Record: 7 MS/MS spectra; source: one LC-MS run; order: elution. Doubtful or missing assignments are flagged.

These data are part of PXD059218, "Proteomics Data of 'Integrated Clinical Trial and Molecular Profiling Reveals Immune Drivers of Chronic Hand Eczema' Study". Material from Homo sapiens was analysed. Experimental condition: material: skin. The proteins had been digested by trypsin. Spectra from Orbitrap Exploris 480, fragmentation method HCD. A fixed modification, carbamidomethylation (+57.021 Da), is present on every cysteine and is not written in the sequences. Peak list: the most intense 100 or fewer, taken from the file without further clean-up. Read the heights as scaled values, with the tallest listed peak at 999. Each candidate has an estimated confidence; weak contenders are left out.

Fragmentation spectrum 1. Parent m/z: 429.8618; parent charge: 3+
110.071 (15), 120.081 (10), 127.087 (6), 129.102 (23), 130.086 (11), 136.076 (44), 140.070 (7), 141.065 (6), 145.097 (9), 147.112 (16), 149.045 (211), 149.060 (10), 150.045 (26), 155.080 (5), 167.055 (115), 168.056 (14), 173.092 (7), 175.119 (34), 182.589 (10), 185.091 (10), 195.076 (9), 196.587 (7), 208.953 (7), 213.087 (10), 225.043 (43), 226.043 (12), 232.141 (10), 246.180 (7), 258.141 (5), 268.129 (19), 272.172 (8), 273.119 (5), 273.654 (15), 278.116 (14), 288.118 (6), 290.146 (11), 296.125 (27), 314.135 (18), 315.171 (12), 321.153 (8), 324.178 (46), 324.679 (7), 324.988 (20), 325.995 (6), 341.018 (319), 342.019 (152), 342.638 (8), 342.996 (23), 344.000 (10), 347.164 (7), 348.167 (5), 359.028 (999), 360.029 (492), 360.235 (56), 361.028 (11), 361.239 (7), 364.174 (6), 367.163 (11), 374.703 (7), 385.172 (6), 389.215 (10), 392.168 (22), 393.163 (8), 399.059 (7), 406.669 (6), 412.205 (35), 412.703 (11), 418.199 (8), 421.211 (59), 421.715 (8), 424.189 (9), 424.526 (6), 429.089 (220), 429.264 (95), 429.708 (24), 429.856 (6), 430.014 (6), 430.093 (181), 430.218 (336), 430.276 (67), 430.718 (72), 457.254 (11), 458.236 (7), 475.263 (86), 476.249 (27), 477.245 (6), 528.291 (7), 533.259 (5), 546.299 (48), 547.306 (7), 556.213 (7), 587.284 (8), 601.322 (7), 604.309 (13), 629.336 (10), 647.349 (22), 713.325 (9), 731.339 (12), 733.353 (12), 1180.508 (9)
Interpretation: QGS(-18.01)HYEQSVDR (prob. 35%); alternatively other (prob. 65%)
Peaks accounted for:
175.119,y1+
290.146,y2+
389.215,y3+
476.249,y4+
604.309,y5+
733.353,y6+
392.168,b4+
196.587,b4++
278.116,b5++
342.638,b6++
406.669,b7++
273.119,y2-NH3+
458.236,y4-H2O+
587.284,y5-NH3+
364.174,a4+
424.189,parent-NH3+++
110.071,Imm-H
136.076,Imm-Y
424.526,parent-NH3+++ isotope

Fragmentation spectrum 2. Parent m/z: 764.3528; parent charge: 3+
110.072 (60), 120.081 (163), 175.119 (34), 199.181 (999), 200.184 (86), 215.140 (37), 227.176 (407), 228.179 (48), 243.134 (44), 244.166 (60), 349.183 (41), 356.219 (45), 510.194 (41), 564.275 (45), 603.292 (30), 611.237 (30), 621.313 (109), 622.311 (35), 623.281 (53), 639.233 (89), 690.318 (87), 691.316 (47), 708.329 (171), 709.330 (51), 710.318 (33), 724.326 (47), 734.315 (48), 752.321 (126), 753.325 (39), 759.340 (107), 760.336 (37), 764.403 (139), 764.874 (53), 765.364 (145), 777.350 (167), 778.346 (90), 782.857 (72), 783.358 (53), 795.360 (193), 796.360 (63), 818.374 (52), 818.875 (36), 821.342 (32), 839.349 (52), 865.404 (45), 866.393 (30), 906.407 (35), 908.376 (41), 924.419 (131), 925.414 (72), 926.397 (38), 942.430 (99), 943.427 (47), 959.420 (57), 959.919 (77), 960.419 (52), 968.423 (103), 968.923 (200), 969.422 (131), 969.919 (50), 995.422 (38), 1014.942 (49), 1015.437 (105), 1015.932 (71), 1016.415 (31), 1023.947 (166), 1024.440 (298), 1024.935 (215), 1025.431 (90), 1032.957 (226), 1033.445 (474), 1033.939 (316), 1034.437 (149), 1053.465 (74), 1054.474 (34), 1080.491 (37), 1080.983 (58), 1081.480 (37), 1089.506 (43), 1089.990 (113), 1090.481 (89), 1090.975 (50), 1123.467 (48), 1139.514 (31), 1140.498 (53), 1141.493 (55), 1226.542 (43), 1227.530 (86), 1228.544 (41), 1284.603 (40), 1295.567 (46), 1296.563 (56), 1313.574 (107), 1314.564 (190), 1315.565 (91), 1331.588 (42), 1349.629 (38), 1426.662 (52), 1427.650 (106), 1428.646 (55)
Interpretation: no confident match

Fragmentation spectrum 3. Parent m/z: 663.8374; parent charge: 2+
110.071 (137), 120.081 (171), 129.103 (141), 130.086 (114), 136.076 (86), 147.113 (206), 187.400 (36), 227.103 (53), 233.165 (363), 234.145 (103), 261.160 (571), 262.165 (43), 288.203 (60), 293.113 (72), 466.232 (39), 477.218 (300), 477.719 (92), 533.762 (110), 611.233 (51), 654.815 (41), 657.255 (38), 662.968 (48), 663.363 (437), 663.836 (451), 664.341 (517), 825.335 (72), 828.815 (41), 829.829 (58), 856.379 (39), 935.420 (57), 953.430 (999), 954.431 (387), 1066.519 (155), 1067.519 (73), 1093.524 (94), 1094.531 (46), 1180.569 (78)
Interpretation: FLIPNASQAESK with a sodium ion in place of a proton (+21.982 Da); the site is not settled (prob. 40%); alternatively other (prob. 60%)
Peaks accounted for:
147.113,y1+
234.145,y2+
856.379,y8+
953.430,y9+
477.218,y9++
1066.519,y10+
533.762,y10++
261.160,b2+
1093.524,b10+
1180.569,b11+
129.103,y1-H2O+
130.086,y1-NH3+
935.420,y9-H2O+
233.165,a2+
663.836,parent++
120.081,Imm-F
262.165,b2+ isotope
477.719,y9++ isotope
664.341,parent++ isotope
954.431,y9+ isotope
1067.519,y10+ isotope
1094.531,b10+ isotope

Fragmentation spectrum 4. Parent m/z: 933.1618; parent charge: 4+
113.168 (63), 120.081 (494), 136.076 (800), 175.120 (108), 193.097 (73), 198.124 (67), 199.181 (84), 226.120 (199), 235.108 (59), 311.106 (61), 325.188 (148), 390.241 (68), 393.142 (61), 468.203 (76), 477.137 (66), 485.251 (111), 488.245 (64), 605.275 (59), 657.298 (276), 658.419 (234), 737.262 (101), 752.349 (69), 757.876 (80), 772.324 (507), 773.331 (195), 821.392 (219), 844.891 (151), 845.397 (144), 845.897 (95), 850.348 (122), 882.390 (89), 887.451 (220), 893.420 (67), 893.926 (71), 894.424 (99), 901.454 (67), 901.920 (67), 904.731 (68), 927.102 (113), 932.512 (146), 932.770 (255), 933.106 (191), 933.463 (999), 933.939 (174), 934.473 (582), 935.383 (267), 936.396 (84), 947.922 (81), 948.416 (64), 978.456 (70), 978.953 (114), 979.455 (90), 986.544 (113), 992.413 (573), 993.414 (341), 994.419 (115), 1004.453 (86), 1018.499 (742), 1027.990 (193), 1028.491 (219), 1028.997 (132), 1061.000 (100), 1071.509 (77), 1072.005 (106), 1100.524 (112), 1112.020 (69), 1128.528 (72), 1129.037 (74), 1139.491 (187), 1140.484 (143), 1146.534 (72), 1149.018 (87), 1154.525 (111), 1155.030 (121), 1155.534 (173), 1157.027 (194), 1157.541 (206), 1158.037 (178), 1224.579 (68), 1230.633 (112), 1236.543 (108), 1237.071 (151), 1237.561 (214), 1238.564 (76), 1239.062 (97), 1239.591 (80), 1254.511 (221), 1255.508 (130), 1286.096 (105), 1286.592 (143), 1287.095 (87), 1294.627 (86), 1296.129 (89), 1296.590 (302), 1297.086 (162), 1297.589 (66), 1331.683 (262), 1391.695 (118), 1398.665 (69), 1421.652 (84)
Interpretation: GPQGHQGP(+15.99)AGPPGPP(+15.99)GP(+15.99)PGPP(+15.99)GVSGGGYDFGYDGDFYR (prob. 10%); alternatively GPQGHQGP(+15.99)AGPPGP(+15.99)PGPP(+15.99)GPP(+15.99)GVSGGGYDFGYDGDFYR (prob. 10%); alternatively GPQGHQGPAGPP(+15.99)GP(+15.99)PGP(+15.99)PGPP(+15.99)GVSGGGYDFGYDGDFYR (prob. 10%); alternatively other (prob. 70%)
The doubt is over which residue is modified.
Peaks accounted for (best match):
175.120,y1+
485.251,y3+
657.298,y5+
772.324,y6+
935.383,y7+
468.203,y7++
992.413,y8+
1139.491,y9+
1254.511,y10+
605.275,b6+
1154.525,b13+
1421.652,b16+
844.891,b19++
893.420,b20++
978.456,b22++
1027.990,b23++
1071.509,b24++
1128.528,b26++
1157.027,b27++
198.124,int. PQ-CO
226.120,int. PQ
393.142,int. GGYD
120.081,Imm-F
136.076,Imm-Y
773.331,y6+ isotope
845.397,b19++ isotope
845.897,b19++ 2nd isotope
893.926,b20++ isotope
894.424,b20++ 2nd isotope
978.953,b22++ isotope
979.455,b22++ 2nd isotope
993.414,y8+ isotope
994.419,y8+ 2nd isotope
1028.491,b23++ isotope
1028.997,b23++ 2nd isotope
1072.005,b24++ isotope
1129.037,b26++ isotope
1140.484,y9+ isotope
1255.508,y10+ isotope

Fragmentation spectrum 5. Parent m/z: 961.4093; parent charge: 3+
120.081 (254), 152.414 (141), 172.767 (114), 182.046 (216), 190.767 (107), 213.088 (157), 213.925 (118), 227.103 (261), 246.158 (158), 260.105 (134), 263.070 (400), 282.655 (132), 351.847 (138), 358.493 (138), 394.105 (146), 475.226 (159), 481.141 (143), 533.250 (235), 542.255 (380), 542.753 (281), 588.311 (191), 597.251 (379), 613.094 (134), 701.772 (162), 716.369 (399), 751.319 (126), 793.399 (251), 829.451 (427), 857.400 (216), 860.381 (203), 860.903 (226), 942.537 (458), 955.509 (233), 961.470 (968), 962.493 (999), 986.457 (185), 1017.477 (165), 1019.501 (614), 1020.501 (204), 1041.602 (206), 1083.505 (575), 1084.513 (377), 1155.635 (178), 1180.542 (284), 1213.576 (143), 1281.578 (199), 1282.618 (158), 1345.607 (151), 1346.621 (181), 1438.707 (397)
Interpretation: DM(+15.99)MSEIDRDGNGTVDFPEFLGMM(+31.99)AR (prob. 20%); alternatively DM(+15.99)MSEIDRDGNGTVDFPEFLGM(+31.99)MAR (prob. 15%); alternatively other (prob. 65%)
The doubt is over which residue is modified.
Peaks accounted for (best match):
246.158,y2+
597.251,y5+
857.400,y7+
986.457,y8+
1083.505,y9+
542.255,y9++
1345.607,y11+
263.070,b2+
394.105,b3+
481.141,b4+
533.250,y9-H2O++
120.081,Imm-F
542.753,y9++ isotope
1084.513,y9+ isotope
1346.621,y11+ isotope

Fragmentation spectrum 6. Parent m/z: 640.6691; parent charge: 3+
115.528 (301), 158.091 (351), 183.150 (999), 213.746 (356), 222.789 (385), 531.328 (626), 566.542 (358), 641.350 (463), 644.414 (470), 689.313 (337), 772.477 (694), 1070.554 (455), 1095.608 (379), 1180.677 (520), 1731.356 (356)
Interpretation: PLDYEAMQSLQLSIGVR (prob. 90%)
Molecular formula: C84H138N22O27S; Precursor error: +1.7 ppm
Peaks accounted for:
531.328,y5+
644.414,y6+
772.477,y7+
689.313,b6+
158.091,y1-NH3+
183.150,a2+

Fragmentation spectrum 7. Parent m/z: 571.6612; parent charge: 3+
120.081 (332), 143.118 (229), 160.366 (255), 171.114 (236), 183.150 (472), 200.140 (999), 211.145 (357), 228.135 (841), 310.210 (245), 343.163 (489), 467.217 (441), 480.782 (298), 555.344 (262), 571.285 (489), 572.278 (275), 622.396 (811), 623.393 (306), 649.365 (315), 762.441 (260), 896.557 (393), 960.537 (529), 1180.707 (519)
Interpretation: PLVIQAMPTLIELM(+15.99)K (prob. 90%)
Molecular formula: C78H137N17O21S2; Precursor error: +0.1 ppm
Peaks accounted for:
649.365,y5+
762.441,y6+
960.537,y8+
480.782,y8++
211.145,b2+
310.210,b3+
622.396,b6+
183.150,a2+